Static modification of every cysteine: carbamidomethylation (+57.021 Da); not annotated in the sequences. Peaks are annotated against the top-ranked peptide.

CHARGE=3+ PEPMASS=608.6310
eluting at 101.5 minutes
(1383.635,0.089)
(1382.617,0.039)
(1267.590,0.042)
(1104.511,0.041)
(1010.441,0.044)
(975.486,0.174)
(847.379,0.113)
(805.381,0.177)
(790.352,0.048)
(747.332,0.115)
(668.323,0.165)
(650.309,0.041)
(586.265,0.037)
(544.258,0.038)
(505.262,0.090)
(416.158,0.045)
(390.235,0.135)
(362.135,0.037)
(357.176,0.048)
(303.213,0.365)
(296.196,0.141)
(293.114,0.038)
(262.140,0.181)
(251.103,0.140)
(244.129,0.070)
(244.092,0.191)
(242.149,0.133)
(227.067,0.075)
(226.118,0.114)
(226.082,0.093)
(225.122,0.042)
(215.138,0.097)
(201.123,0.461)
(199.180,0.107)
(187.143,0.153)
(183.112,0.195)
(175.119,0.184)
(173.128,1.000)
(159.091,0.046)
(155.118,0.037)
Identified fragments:
- 262.140: y2 +DK
- 390.235: y3 +K
- 505.262: y4 +D
- 668.323: y5 +Y
- 805.381: y6 +H
- 975.486: y8 +GL
- 1267.590: y10 +YE
- 1382.617: y11 +D
- 201.123: b2 +IS
- 244.129: y2-18
- 650.309: y5-18
- 544.258: y9-17^2
- 747.332: y12-17^2
- 847.379: y14-17^2
- 183.112: b2-18
- 296.196: b3-18
- 173.128: a2
- 242.149: int(LQ)
- 244.092: int(QD)
- 293.114: int(YE)
- 357.176: int(LQD)
- 416.158: int(HYD)
Candidate peptides: {"ISLQDYEGLHYDKDK": "high"}
Molecular formula: C81H122N20O28 | Intensity explained: 68% | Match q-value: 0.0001 | Taxon: Mus musculus

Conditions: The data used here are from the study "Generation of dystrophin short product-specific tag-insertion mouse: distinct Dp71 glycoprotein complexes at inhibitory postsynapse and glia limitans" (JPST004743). Sample from Mus musculus. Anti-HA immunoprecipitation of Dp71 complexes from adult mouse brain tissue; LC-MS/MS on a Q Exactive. The sample was digested using trypsin. Instrument used: Q Exactive. Fragmentation used: HCD.